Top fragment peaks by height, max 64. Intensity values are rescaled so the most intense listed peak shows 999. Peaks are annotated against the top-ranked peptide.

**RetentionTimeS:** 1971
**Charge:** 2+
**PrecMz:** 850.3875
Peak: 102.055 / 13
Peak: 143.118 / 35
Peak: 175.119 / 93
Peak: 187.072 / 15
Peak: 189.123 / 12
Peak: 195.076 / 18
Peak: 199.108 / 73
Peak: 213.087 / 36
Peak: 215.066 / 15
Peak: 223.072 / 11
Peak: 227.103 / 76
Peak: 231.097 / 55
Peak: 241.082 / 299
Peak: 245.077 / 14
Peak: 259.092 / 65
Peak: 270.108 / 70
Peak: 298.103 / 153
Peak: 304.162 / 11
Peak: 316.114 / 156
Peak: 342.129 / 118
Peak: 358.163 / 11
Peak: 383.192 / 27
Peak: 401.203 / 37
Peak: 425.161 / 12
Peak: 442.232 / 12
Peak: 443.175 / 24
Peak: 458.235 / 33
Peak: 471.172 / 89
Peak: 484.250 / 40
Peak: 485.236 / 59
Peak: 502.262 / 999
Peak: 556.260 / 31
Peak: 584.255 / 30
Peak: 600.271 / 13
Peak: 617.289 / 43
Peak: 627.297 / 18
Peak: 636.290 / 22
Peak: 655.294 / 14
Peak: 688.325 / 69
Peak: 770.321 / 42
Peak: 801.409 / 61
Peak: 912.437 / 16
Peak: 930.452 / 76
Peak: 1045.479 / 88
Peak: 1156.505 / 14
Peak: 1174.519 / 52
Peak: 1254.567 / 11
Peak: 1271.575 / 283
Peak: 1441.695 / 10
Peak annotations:
  502.26 y4+
  241.08 b2-H2O+
  1271.58 y11+
  316.11 b3+
  298.10 b3-H2O+
  342.13 internal-PED
  175.12 y1+
  471.17 internal-PEDE
  1045.48 y9+
  227.10 internal-PE
  930.45 y8+
  199.11 internal-PT
  688.33 y6+
  259.09 b2+
  801.41 y7+
  485.24 y4-NH3+
  231.10 a2+
  1174.52 y10+
  617.29 y5+
  770.32 b7+
  484.25 y4-H2O+
  213.09 internal-DP
  584.26 internal-PEDEL
  443.18 internal-DPTE
  636.29 y11++
  627.30 a6+
  912.44 y8-H2O+
  187.07 internal-EG
  655.29 b6+
  1156.51 y10-H2O+
  245.08 internal-ED
  102.06 a1+
  304.16 y2+
  358.16 internal-DEL
Likeliest peptide: EEGLPEDELADPTER
Chance of being right: 99%
Mods: none | Intensity explained: 90% | Bonds covered: 12 of 14

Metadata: The sample: run type: standard. Fragmentation | HCD. Source: synthetic peptides.